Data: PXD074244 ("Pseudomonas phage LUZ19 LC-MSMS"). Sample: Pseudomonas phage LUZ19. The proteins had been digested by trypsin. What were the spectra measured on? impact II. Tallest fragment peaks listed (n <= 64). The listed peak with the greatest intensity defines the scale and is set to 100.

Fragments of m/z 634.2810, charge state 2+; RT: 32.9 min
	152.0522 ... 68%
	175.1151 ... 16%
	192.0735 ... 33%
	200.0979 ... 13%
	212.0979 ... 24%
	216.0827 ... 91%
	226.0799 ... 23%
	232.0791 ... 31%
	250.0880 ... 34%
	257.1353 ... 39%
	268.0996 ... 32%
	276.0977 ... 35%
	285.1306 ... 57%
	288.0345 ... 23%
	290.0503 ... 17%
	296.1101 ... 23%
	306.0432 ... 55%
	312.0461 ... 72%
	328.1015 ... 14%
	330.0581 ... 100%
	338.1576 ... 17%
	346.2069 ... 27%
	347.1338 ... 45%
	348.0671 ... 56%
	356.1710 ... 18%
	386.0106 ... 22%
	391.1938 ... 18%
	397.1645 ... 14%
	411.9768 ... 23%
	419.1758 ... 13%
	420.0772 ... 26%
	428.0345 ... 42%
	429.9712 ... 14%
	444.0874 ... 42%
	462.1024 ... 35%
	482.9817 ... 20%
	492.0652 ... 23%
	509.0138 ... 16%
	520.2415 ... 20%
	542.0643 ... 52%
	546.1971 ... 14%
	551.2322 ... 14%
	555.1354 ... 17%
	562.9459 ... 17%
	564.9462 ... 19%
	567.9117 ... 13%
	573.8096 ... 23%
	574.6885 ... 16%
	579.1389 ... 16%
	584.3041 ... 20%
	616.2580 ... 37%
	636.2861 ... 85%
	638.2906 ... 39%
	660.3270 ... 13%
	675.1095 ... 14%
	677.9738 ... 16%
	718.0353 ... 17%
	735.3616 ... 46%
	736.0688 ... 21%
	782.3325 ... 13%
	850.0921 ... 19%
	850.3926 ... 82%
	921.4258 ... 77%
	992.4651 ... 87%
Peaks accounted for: 391.1938 -> y(3) +TDR, 735.3616 -> y(7), 850.3926 -> y(8) +N(deam), 921.4258 -> y(9) +A, 992.4651 -> y(10) +A, 276.0977 -> b(2) +M(ox)Q, 347.1338 -> b(3) +A, 660.3270 -> y(6)-H2O
First choice: M(ox)QAAN(deam)GSSLTDR
Chance of being right: 0.80
Other contenders: none of these [0.20]
Neutral mass: 1266.547 Da